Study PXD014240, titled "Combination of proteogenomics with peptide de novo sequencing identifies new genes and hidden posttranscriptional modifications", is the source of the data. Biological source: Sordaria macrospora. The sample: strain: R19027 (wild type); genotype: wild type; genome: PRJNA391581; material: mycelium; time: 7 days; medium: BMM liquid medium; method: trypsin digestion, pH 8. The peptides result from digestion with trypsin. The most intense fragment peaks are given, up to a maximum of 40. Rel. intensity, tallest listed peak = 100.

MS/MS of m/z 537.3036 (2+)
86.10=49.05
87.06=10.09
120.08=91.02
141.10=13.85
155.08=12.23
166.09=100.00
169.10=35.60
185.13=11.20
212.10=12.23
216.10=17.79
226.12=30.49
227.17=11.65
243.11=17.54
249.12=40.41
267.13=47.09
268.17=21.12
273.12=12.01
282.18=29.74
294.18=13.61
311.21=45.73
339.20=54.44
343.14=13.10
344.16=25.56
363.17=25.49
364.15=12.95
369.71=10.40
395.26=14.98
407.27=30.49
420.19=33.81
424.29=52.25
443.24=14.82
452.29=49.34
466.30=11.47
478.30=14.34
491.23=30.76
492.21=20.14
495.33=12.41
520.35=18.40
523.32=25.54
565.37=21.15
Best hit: LGPALLAGNTF, secure, 99%
Monoisotopic mass: 1072.5917 Da | Error: +0.9 ppm | Matched intensity: 87% | Bonds covered: 6 of 10 | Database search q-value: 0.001 | From protein: aldehyde dehydrogenase (NAD(+)) (SMACR_07270, A0A8S8ZUA3) | Location: 164-174 | Observed mass: 1072.593 Da | Order not fixed by the main ion series: L1-P3, A7-N9
Fragment annotation:
- 86.10: immonium L/I
- 87.06: immonium N
- 120.08: immonium F
- 141.10: internal-PA-CO
- 155.08: internal-GP
- 166.09: y(1)+
- 169.10: internal-PA
- 185.13: internal-AL
- 216.10: internal-NT
- 226.12: internal-GPA
- 227.17: internal-LL
- 243.11: internal-AGN
- 249.12: y(2)-H2O+
- 267.13: y(2)+
- 268.17: b(3)+
- 273.12: internal-GNT
- 282.18: internal-PAL
- 311.21: a(4)+
- 339.20: b(4)+
- 344.16: internal-AGNT
- 363.17: y(3)-H2O+
- 364.15: y(3)-NH3+
- 395.26: internal-PALL
- 420.19: y(4)-H2O+
- 424.29: a(5)+
- 452.29: b(5)+
- 466.30: internal-PALLA
- 491.23: y(5)-H2O+
- 492.21: y(5)-NH3+
- 523.32: internal-PALLAG
- 565.37: b(6)+